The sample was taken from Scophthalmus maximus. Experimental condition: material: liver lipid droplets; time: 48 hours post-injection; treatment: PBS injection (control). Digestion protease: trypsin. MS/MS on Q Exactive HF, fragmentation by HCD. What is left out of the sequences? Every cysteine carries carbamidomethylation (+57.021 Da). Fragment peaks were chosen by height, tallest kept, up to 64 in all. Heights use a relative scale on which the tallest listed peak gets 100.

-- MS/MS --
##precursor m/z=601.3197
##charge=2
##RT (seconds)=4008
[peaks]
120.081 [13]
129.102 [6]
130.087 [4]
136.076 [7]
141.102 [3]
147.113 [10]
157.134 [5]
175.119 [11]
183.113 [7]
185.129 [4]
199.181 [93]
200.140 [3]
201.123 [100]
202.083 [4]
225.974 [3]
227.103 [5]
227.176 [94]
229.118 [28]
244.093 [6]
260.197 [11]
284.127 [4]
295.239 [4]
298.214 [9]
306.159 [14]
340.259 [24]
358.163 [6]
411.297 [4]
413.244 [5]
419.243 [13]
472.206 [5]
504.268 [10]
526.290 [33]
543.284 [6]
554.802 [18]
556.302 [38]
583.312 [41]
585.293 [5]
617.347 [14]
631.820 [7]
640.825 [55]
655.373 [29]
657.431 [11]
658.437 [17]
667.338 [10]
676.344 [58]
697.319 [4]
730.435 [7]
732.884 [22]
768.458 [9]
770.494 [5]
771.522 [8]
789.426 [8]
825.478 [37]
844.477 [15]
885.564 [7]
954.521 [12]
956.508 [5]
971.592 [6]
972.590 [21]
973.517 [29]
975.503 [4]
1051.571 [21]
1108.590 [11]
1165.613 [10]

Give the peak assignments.
y1+ +K at 147.113, y2+ +L at 260.197, y4+ +DE at 504.268, y5+ +I at 617.347, y6+ +I at 730.435, y7+ +N at 844.477, y8+ +E at 973.517, b2+ +DI at 229.118, b3+ +E at 358.163, b4+ +N at 472.206, b5+ +I at 585.293, y1-H2O+ at 129.102, y1-NH3+ at 130.087, a2+ at 201.123

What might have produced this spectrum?
1. DIENIIDELK | 99%

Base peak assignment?
Ion a2+ is the peak at m/z 201.123: the first 2 residues (DI), charge 1+, minus CO.

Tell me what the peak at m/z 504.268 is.
The ion y4+ accounts for m/z 504.268: the last 4 residues (DELK), charge 1+.